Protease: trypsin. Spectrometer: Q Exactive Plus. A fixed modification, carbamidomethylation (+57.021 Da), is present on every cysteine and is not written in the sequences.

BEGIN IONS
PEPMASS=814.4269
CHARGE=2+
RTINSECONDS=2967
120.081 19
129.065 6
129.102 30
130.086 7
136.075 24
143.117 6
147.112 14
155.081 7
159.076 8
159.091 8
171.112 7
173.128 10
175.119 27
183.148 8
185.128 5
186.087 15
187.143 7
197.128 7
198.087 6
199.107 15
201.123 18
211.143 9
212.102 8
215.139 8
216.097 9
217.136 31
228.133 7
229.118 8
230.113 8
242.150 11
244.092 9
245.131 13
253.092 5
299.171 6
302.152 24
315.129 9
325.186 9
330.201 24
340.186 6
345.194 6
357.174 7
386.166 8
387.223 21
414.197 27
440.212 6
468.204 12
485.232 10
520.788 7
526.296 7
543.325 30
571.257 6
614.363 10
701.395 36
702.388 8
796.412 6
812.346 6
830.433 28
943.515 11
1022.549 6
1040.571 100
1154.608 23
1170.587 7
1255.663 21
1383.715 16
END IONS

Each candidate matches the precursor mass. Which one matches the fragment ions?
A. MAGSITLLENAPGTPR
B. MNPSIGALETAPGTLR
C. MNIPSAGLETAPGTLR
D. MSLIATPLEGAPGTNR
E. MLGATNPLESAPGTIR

Best fit: E
How many b and y ions match? 1 for A, 3 for B, 3 for C, 1 for D and 13 for E.

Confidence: 0.99
Annotation: y10 (1040.571) | y7 (701.395) | a2 (217.136) | y5 (543.325) | y8 (830.433) | y1 (175.119) | b3 (302.152) | y11 (1154.608) | y12 (1255.663) | y14 (1383.715) | b2 (245.131) | internal-LGA (242.150) | y9 (943.515) | y6 (614.363) | internal-PL (211.143) | internal-TN (216.097) | internal-NPL (325.186) | internal-TI (215.139) | internal-GAT (230.113) | internal-SA (159.076) | internal-NP (212.102) | internal-PL-CO (183.148) | y10++ (520.788) | y5-NH3 (526.296) | internal-TI-H2O (197.128) | internal-PG (155.081) | internal-LG (171.112) | internal-TI-CO (187.143) | y10-H2O (1022.549) | internal-TN-H2O (198.087) | internal-LG-CO (143.117) | internal-GA (129.065) | internal-PLE (340.186) | b6-NH3 (571.257)